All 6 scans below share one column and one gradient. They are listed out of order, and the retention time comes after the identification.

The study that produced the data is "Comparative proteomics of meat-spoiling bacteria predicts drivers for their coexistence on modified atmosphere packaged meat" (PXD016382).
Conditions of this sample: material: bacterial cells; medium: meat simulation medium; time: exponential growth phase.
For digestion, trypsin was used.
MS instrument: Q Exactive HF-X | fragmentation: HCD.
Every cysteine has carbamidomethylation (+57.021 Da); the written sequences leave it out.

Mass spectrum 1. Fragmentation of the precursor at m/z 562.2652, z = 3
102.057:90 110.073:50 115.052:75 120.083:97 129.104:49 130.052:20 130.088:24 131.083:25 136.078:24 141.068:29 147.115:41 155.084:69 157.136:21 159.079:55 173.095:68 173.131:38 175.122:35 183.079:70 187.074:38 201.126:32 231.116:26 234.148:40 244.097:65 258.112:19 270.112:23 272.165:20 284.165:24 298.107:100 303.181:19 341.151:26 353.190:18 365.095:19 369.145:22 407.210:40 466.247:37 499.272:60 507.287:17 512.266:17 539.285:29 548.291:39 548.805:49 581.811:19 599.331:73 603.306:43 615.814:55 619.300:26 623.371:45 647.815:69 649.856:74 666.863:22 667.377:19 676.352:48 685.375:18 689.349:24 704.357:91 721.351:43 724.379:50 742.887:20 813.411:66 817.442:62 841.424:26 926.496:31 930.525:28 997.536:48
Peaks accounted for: 175.122 (y1), 303.181 (y2), 466.247 (y3), 603.306 (y4), 704.357 (y5), 817.442 (y6), 930.525 (y7), 539.285 (y8^2), 619.300 (y9^2), 647.815 (y10^2), 721.351 (y11^2), 115.052 (b2), 244.097 (b3), 507.287 (y8-CH4SO^2), 615.814 (y10-CH4SO^2), 689.349 (y11-CH4SO^2), 102.057 (E immonium), 110.073 (H immonium), 120.083 (F immonium), 136.078 (Y immonium)
Top candidate: GGEFGCM(ox)IITHYQR, 99%
Probably mixed in: EADATTVALHQWQSK [z=3] - 147.115 (y1), 234.148 (y2), 548.291 (y4), 676.352 (y5), 813.411 (y6), 926.496 (y7), 997.536 (y8)
Recorded at 41.1 min

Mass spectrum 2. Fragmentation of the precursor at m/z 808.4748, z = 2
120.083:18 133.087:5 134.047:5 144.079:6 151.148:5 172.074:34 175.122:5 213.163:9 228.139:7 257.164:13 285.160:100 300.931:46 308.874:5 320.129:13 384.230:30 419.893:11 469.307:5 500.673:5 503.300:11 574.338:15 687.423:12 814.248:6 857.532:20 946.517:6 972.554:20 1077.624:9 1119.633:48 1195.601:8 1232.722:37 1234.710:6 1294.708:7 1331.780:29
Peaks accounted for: 175.122 (y1), 503.300 (y4), 574.338 (y5), 687.423 (y6), 857.532 (y8), 972.554 (y9), 1119.633 (y10), 1232.722 (y11), 1331.780 (y12), 172.074 (b2), 285.160 (b3), 384.230 (b4), 144.079 (a2), 257.164 (a3), 213.163 (internal-IV), 320.129 (internal-FDG), 120.083 (F immonium)
Top candidate: NGIVIFDGLLASLQR, 99%
Recorded at 68.9 min

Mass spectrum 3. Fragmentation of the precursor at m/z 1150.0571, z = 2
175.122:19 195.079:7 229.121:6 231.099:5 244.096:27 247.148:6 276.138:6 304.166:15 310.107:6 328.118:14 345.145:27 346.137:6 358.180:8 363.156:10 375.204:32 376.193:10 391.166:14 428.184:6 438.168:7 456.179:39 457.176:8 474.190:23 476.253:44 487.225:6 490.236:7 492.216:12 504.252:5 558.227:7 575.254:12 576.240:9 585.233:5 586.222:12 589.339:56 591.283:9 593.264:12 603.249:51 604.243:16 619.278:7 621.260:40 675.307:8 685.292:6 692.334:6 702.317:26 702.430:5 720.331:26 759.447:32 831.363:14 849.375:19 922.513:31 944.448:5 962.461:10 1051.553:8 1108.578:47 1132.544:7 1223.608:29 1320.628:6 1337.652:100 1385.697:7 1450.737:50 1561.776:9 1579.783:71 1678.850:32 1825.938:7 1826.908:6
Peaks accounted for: 175.122 (y1), 304.166 (y2), 375.204 (y3), 476.253 (y4), 589.339 (y5), 702.430 (y6), 759.447 (y7), 922.513 (y8), 1051.553 (y9), 1108.578 (y10), 1223.608 (y11), 1337.652 (y12), 1450.737 (y13), 1579.783 (y14), 1678.850 (y15), 1825.938 (y16), 231.099 (b2), 474.190 (b4), 621.260 (b5), 720.331 (b6), 849.375 (b7), 962.461 (b8), 358.180 (y3-NH3), 1320.628 (y12-NH3), 1561.776 (y14-H2O), 328.118 (b3-H2O), 456.179 (b4-H2O), 603.249 (b5-H2O), 702.317 (b6-H2O), 831.363 (b7-H2O), 944.448 (b8-H2O), 593.264 (a5), 692.334 (a6), 229.121 (internal-VE), 244.096 (internal-DQ), 247.148 (internal-FV), 276.138 (internal-QF), 345.145 (internal-TDQ), 376.193 (internal-FVE), 391.166 (internal-DQF), 490.236 (internal-DQFV), 492.216 (internal-TDQF), 504.252 (internal-QFVE)
Top candidate: ETDQFVEINDGEYGILTAER, 99%
Recorded at 55.2 min

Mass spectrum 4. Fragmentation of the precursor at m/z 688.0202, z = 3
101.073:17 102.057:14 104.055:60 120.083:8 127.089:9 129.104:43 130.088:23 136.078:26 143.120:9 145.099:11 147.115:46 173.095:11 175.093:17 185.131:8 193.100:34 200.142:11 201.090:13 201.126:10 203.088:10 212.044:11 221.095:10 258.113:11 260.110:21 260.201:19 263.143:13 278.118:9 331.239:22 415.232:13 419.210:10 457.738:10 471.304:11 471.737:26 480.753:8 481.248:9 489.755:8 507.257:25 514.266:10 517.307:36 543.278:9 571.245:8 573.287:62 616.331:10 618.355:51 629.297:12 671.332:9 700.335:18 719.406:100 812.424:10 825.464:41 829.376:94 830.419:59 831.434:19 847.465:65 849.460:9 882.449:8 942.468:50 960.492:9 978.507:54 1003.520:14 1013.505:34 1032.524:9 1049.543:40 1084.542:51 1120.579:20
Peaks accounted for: 147.115 (y1), 260.201 (y2), 331.239 (y3), 517.307 (y5), 618.355 (y6), 719.406 (y7), 847.465 (y8), 978.507 (y9), 489.755 (y9^2), 1049.543 (y10), 1120.579 (y11), 200.142 (b2), 514.266 (b5), 629.297 (b6), 700.335 (b7), 829.376 (b8), 942.468 (b9), 471.737 (b9^2), 1013.505 (b10), 507.257 (b10^2), 1084.542 (b11), 129.104 (y1-H2O), 130.088 (y1-NH3), 415.232 (y8-H2O^2), 960.492 (y9-H2O), 480.753 (y9-H2O^2), 481.248 (y9-NH3^2), 1032.524 (y10-NH3), 173.095 (internal-AE-CO), 175.093 (internal-AM-CO), 185.131 (internal-IA), 201.090 (internal-AE), 203.088 (internal-AM), 258.113 (internal-ADA), 260.110 (internal-MQ), 101.073 (Q immonium), 102.057 (E immonium), 104.055 (M immonium)
Top candidate: AKENADAEIAAMQTTGEAIK, 99%
Recorded at 43.2 min

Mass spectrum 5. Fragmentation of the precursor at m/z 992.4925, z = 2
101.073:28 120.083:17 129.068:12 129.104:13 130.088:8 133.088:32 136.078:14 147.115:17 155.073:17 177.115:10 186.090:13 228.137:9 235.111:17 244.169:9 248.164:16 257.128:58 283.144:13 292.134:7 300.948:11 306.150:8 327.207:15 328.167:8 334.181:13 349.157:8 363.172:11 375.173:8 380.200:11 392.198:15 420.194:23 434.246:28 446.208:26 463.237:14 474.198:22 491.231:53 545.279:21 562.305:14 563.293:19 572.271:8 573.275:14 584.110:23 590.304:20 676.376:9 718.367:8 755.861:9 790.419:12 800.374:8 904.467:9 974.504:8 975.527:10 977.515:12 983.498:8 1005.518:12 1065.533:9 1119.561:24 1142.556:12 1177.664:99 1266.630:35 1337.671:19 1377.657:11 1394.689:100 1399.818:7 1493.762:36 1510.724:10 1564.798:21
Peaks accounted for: 147.115 (y1), 248.164 (y2), 434.246 (y3), 563.293 (y4), 676.376 (y5), 790.419 (y6), 904.467 (y7), 1005.518 (y8), 1119.561 (y9), 1266.630 (y10), 1337.671 (y11), 1394.689 (y12), 1493.762 (y13), 1564.798 (y14), 129.068 (b2), 257.128 (b3), 420.194 (b4), 491.231 (b5), 590.304 (b6), 718.367 (b8), 129.104 (y1-H2O), 130.088 (y1-NH3), 545.279 (y4-H2O), 1377.657 (y12-NH3), 573.275 (b6-NH3), 101.073 (a2), 392.198 (a4), 463.237 (a5), 562.305 (a6), 983.498 (p-H2O^2), 186.090 (internal-GQ), 228.137 (internal-NL), 235.111 (internal-YA), 292.134 (internal-QY), 334.181 (internal-YAV), 349.157 (internal-GQY), 363.172 (internal-QYA), 120.083 (F immonium), 136.078 (Y immonium)
Top candidate: AGQYAVGAFNTNNLEWTK, 99%
Recorded at 56.4 min

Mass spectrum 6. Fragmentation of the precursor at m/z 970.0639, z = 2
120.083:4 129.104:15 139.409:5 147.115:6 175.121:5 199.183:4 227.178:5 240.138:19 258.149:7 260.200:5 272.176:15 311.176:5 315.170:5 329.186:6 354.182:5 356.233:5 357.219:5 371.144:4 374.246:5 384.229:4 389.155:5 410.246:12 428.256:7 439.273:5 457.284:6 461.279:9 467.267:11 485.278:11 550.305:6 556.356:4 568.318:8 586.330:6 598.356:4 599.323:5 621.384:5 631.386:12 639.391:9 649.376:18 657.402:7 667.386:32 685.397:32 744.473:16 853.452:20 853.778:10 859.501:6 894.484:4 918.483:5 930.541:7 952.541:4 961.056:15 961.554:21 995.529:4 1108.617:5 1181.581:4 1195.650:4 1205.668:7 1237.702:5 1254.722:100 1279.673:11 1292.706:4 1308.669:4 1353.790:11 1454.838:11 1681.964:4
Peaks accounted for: 147.115 (y1), 260.200 (y2), 374.246 (y3), 461.279 (y4), 631.386 (y6), 744.473 (y7), 859.501 (y8), 930.541 (y9), 1254.722 (y12), 1353.790 (y13), 1454.838 (y14), 1681.964 (y17), 258.149 (b2), 315.170 (b3), 485.278 (b5), 586.330 (b6), 685.397 (b7), 1195.650 (b12), 129.104 (y1-H2O), 356.233 (y3-H2O), 357.219 (y3-NH3), 556.356 (y5-H2O), 1237.702 (y12-NH3), 240.138 (b2-H2O), 354.182 (b4-H2O), 467.267 (b5-H2O), 568.318 (b6-H2O), 667.386 (b7-H2O), 457.284 (a5), 657.402 (a7), 961.056 (p-H2O^2), 961.554 (p-NH3^2), 311.176 (internal-VPN), 329.186 (internal-GGLT), 428.256 (internal-LSNI)
Top candidate: EKGGLTVPNLADLGLSNIK, 99%
Recorded at 57.9 min